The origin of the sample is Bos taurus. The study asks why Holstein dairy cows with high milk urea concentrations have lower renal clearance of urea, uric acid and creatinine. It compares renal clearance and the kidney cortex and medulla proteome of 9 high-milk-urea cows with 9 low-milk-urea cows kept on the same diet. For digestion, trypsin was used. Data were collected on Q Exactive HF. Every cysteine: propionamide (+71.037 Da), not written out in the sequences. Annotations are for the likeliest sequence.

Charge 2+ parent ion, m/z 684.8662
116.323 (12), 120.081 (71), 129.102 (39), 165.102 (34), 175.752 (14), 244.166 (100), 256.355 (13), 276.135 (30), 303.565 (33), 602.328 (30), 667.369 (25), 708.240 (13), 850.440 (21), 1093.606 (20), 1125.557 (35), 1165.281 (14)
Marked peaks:
y2	244.166
immonium F	120.081
y1-H2O	129.102
b10	1125.557
b2	276.135
y11-H2O(2+)	602.328
y10	1093.606
Candidates:
  FQDADGKHLLPK	weak